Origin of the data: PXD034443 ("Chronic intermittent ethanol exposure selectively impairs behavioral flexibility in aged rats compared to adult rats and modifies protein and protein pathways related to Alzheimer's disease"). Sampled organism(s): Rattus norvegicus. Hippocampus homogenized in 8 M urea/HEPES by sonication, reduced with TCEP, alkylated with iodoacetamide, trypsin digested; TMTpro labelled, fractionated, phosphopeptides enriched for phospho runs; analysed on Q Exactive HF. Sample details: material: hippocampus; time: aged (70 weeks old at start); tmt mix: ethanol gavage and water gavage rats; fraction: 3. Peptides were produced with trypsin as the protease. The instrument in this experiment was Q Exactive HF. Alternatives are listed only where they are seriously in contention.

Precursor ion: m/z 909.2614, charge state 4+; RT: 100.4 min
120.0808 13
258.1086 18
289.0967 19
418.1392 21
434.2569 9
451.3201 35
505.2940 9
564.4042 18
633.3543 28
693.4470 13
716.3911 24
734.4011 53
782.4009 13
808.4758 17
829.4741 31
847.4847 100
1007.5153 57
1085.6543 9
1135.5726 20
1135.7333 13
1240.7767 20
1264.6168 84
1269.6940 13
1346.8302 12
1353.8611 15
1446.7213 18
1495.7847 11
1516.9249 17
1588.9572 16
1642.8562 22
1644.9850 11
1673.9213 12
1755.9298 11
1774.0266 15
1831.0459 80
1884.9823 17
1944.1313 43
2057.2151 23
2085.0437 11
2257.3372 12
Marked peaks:
  258.1086 internal QE
  289.0967 internal C(cam)Q
  418.1392 internal C(cam)QE
  434.2569 b1
  451.3201 y1
  505.2940 b2
  564.4042 y2
  633.3543 b3
  693.4470 y3
  716.3911 b4-H2O
  734.4011 b4
  808.4758 y4
  829.4741 b5-H2O
  847.4847 b5
  1007.5153 b6
  1085.6543 y13^2
  1135.5726 b7
  1240.7767 y5
  1264.6168 b8
  1353.8611 y6
  1446.7213 b10-H2O
  1516.9249 y7
  1644.9850 y8
  1774.0266 y9
  1831.0459 y10
  1944.1313 y11
  2057.2151 y12
  2257.3372 y14
Candidate: (tmtpro)-EAQTLC(cam)QELSLLIGEQYLK(tmtpro)DELK(tmtpro)
P(correct): 99%
Molecular formula: C143[13C]21H272N32[15N]6O50S
Calculated monoisotopic mass: 3633.0157 Da
Mass error: +0.2 ppm
Backbone bonds with an ion: 22 of 22
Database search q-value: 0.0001
Taxon: Rattus norvegicus
Observed mass: 3633.016 Da
Residues the ladder does not order: none
Apparently also in the isolation window: (tmtpro)-QFAPIHAEAPEFIEMSVEQEILVTGIK(tmtpro) (4+, m/z 909.50): b9 1269.6940, b11 1495.7847, b12 1642.8562, b13 1755.9298, b14 1884.9823